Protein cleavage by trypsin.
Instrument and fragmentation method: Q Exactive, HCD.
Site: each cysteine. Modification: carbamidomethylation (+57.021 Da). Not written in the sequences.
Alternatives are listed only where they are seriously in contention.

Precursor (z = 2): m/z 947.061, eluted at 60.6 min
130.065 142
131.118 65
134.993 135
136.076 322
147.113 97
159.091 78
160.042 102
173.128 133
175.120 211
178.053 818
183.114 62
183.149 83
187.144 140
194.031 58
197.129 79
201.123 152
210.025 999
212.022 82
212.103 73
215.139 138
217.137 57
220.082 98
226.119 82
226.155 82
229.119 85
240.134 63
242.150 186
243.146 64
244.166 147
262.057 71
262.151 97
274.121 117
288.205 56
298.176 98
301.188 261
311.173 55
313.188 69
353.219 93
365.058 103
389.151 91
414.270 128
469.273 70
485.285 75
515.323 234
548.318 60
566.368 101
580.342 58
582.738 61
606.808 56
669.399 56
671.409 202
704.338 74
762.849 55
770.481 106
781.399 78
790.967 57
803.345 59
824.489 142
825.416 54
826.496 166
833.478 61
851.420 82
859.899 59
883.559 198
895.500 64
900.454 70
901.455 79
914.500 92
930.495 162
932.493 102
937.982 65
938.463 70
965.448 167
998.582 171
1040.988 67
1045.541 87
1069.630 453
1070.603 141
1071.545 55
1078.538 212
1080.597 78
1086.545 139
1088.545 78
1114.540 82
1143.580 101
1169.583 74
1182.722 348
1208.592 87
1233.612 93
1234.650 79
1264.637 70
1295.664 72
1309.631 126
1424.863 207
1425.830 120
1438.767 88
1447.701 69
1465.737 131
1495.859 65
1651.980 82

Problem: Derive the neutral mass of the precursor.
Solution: The calculation (m/z − 1.00728) × 2 returns 1892.107 Da.

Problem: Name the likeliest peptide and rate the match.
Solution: LQAGVNKLADLVGVTLGPK
Match confidence: 0.99
Could also be: none

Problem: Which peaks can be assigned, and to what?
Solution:
147.113: y1
226.155: y2-H2O
242.150: b2
244.166: y2
301.188: y3
313.188: b3
414.270: y4
469.273: b5
515.323: y5
671.409: y7
770.481: y8
790.967: y16²⁺
824.489: b8
826.496: y17²⁺
883.559: y9
998.582: y10
1069.630: y11
1182.722: y12
1424.863: y14
1651.980: y17

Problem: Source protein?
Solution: Chaperonin 60 subunit beta 1, chloroplastic (CPN60B1, P21240), residues 71 to 89; the same sequence is also encoded elsewhere (other genes: 4).

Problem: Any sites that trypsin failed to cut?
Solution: Missed sites: 1, after K7.

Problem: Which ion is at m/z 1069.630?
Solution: m/z 1069.630 is y11: the last 11 residues (ADLVGVTLGPK), charge 1+.

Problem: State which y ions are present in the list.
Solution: y1, y2, y3, y4, y5, y7, y8, y9, y10, y11, y12, y14, y16 and y17.